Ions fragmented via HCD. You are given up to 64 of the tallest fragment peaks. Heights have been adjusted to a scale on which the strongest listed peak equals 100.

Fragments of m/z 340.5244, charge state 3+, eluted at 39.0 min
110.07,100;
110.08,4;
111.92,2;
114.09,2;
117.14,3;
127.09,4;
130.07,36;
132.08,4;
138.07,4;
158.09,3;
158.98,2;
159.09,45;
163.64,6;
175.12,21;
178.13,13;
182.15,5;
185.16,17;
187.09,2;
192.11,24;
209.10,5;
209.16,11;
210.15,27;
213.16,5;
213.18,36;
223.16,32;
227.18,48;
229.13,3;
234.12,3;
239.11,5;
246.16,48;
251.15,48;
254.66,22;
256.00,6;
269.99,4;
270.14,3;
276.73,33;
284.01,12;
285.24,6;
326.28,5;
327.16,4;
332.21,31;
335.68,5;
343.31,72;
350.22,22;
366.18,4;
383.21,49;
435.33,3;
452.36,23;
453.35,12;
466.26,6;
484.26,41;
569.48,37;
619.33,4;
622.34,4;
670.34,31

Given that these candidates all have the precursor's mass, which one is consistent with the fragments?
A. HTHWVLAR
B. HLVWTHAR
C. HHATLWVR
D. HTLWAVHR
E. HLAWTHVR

Chosen: B (HLVWTHAR).

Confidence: high
Ions assigned: 175.12 is y1; 246.16 is y2; 383.21 is y3; 192.11 is y3^2+; 484.26 is y4; 670.34 is y5; 335.68 is y5^2+; 251.15 is b2; 350.22 is b3; 158.09 is y1-NH3; 229.13 is y2-NH3; 366.18 is y3-NH3; 466.26 is y4-H2O; 234.12 is y4-NH3^2+; 327.16 is y5-NH3^2+; 332.21 is b3-H2O; 619.33 is b5-H2O; 223.16 is a2; 185.16 is int LV-CO; 209.10 is int HA; 213.16 is int LV; 239.11 is int TH; 110.07 is imm. H; 159.09 is imm. W